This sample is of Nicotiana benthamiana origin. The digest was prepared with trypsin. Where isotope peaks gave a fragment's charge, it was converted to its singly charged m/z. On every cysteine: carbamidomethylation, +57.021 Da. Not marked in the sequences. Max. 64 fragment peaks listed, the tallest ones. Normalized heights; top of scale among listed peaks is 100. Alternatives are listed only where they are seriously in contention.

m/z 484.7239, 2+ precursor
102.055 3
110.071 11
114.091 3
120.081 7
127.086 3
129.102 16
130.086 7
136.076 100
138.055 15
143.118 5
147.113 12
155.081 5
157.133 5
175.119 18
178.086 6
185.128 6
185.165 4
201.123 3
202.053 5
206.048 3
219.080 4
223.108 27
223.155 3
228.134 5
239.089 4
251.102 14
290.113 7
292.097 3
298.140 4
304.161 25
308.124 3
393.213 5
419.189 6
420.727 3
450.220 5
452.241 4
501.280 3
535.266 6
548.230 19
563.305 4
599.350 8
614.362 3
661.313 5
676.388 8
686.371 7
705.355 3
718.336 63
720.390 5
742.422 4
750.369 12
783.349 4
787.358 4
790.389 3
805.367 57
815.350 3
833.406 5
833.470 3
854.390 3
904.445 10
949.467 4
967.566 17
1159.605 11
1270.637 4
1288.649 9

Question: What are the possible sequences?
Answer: YSGIEDER, 0.90

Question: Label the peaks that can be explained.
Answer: [(175.119, "y1 +R"), (304.161, "y2 +E"), (419.189, "y3 +D"), (548.230, "y4 +E"), (661.313, "y5 +I"), (718.336, "y6 +G"), (805.367, "y7 +S"), (251.102, "b2 +YS"), (308.124, "b3 +G"), (787.358, "y7-H2O"), (290.113, "b3-H2O"), (223.108, "a2"), (102.055, "E immonium"), (136.076, "Y immonium")]

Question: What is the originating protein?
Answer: Serine/arginine repetitive matrix protein 2 (LOC104225048, A0A1U7W500, Nicotiana sylvestris), residues 564 to 571; it is shared, with other genes numbering 2.

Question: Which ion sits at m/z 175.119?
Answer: The ion at m/z 175.119 is y1, corresponding to the last residue (R), charge 1+.